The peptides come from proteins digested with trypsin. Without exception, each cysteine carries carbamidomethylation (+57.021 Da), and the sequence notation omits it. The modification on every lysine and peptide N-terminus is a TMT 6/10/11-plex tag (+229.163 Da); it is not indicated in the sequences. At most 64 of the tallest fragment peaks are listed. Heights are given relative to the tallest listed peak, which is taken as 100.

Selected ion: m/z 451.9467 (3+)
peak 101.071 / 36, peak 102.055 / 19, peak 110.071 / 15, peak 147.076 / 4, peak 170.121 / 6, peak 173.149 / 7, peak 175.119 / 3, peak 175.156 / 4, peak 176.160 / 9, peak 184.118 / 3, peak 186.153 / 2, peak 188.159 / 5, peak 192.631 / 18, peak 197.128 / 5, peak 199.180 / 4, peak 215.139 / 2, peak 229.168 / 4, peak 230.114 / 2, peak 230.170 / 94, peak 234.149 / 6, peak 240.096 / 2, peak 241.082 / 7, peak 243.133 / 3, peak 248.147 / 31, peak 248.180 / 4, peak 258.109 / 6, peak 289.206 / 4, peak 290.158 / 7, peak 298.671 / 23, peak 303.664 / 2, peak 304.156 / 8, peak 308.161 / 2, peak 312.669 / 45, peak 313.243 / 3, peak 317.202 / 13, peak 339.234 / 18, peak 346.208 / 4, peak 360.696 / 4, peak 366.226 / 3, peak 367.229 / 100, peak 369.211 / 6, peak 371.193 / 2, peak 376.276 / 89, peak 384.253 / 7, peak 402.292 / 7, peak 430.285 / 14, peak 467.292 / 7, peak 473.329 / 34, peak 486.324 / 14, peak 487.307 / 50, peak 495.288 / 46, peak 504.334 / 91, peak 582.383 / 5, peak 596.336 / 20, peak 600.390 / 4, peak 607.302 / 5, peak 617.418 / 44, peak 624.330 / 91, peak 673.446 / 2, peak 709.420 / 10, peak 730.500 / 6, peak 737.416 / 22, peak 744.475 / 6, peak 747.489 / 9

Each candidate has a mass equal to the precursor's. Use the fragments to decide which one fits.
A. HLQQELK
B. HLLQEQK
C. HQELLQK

Final answer: C, HQELLQK.

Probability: 0.99
Interpreted peaks:
376.276 → y(1)
504.334 → y(2)
617.418 → y(3)
730.500 → y(4)
367.229 → b(1)
184.118 → b(1)++
495.288 → b(2)
248.147 → b(2)++
624.330 → b(3)
312.669 → b(3)++
737.416 → b(4)
369.211 → b(4)++
486.324 → y(2)-H2O
487.307 → y(2)-NH3
600.390 → y(3)-NH3
607.302 → b(3)-NH3
303.664 → b(3)-H2O++
304.156 → b(3)-NH3++
360.696 → b(4)-NH3++
339.234 → a(1)
467.292 → a(2)
596.336 → a(3)
709.420 → a(4)
215.139 → int EL-CO
230.114 → int QE-CO
240.096 → int QE-H2O
243.133 → int EL
258.109 → int QE
371.193 → int QEL
101.071 → Q immonium
102.055 → E immonium
110.071 → H immonium
230.170 → intact tag